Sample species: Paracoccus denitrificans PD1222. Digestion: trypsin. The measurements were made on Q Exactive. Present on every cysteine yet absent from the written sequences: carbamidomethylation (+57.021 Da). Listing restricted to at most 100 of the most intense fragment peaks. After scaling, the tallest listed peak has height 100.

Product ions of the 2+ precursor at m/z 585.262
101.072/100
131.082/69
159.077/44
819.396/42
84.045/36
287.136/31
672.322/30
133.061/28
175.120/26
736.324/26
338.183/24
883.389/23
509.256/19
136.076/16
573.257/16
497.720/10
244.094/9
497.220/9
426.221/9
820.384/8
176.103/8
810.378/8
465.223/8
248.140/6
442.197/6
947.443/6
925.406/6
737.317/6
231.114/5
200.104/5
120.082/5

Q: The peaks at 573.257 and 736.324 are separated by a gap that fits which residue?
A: Gap 163.067: tyrosine (Y), residue mass 163.063.

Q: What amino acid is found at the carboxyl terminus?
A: Arginine (R)

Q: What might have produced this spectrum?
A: SAQFYM[+15.9949]NHR
Estimated confidence: confident, 99%

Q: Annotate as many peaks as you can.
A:
ion	m/z
imm(Q-17)	84.045
imm(Q)	101.072
imm(F)	120.082
a2	131.082
imm(Y)	136.076
b2	159.077
y1	175.120
internal AQ	200.104
b3	287.136
y3	426.221
y6^2	442.197
y7-17^2	497.720
y4-64	509.256
y4	573.257
y5-64	672.322
y5	736.324
y6-64	819.396
y6	883.389
y7-64	947.443

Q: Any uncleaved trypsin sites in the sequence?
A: There are none.

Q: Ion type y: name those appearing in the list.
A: y1, y3, y4, y5 and y6.

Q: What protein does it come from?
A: Small ribosomal subunit protein uS2 (rpsB, A1B8E9), residues 91 to 99.